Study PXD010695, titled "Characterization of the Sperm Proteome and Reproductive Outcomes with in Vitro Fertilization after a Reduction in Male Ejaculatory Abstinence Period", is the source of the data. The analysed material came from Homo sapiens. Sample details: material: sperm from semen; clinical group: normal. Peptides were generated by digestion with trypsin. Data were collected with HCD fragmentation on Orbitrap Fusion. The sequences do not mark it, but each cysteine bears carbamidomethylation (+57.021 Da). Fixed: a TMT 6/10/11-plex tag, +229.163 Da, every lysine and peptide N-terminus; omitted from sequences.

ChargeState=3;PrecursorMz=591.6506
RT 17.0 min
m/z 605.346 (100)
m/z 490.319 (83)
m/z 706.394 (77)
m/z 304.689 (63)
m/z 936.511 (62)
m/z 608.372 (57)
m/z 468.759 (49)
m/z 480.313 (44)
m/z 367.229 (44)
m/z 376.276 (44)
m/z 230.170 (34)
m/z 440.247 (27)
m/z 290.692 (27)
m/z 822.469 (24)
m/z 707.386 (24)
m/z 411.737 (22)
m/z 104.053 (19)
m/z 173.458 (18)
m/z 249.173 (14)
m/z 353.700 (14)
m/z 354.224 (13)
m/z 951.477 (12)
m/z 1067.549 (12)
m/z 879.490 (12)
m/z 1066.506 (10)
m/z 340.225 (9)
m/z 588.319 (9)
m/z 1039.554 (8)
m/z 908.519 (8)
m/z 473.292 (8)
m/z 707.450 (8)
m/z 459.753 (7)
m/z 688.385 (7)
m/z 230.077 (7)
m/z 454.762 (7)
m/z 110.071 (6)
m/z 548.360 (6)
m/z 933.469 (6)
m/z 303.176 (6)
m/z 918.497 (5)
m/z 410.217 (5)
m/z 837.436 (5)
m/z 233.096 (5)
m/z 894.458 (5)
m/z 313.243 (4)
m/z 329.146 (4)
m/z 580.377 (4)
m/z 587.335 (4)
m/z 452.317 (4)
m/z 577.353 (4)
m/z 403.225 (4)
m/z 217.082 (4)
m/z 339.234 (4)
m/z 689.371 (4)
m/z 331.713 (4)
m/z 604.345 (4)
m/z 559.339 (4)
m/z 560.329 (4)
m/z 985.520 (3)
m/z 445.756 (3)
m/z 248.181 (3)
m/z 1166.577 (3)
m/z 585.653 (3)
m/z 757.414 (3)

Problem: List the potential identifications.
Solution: HLQVDGGMTN(deam)NK
Est. probability: 98%
Also possible: nothing close

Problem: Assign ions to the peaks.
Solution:
605.346  y(3)
490.319  y(2)
706.394  y(4)
304.689  b(3)^2+
936.511  b(7)
608.372  b(3)
468.759  b(7)^2+
480.313  b(2)
367.229  b(1)
376.276  y(1)
230.170  whole tag
440.247  b(6)^2+
822.469  b(5)
411.737  b(5)^2+
104.053  M immonium
353.700  y(4)^2+
354.224  b(4)^2+
951.477  y(7)
1067.549  b(8)
879.490  b(6)
1066.506  y(8)
588.319  y(3)-NH3
1039.554  a(8)
908.519  a(7)
473.292  y(2)-NH3
459.753  b(7)-H2O^2+
688.385  y(4)-H2O
230.077  internal-N(deam)N
110.071  H immonium
933.469  y(7)-H2O
303.176  y(3)^2+
918.497  b(7)-H2O
410.217  y(5)-H2O^2+
837.436  y(5)
233.096  internal-MT
894.458  y(6)
329.146  internal-VDGG
580.377  a(3)
587.335  y(3)-H2O
452.317  a(2)
403.225  b(5)-NH3^2+
217.082  internal-TN(deam)
339.234  a(1)
689.371  y(4)-NH3
585.653  parent-H2O^3+

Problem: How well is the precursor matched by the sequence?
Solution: With a calculated m/z of 591.6504, the error comes to +0.4 ppm.

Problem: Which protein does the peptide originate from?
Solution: Glycerol kinase 2 (GK2, Q14410), residues 421 to 432.

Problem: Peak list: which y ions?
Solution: y1, y2, y3, y4, y5, y6, y7 and y8.

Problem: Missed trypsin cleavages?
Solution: No.